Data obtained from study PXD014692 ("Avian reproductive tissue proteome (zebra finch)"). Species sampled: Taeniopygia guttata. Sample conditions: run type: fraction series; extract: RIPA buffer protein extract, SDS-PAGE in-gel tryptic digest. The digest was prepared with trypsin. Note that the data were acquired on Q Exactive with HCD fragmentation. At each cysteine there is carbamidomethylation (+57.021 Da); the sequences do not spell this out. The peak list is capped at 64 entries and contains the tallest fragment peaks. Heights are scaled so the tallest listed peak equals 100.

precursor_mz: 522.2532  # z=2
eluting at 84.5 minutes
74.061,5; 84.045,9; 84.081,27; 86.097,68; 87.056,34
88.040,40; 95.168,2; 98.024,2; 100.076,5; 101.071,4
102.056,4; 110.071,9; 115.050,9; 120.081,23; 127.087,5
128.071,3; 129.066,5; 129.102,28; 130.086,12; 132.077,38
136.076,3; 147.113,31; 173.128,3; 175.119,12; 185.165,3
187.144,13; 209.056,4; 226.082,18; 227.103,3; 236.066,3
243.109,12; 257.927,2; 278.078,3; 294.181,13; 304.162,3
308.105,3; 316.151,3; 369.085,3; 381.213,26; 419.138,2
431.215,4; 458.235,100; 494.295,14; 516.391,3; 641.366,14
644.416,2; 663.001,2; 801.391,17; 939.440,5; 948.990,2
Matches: {"NQCFLSFK": 0.99}
Molecular formula: C47H70N12O13S; Calculated mass: 1042.4906 Da; Neutral mass: 1042.492 Da
What each peak is: 147.113: y1 | 294.181: y2 | 381.213: y3 | 494.295: y4 | 641.366: y5 | 801.391: y6 | 243.109: b2 | 129.102: y1-18 | 130.086: y1-17 | 226.082: b2-17 | 87.056: a1 | 308.105: int CF | 84.045: imm Q-17 | 84.081: imm K-17 | 86.097: imm L/I | 101.071: imm Q | 120.081: imm F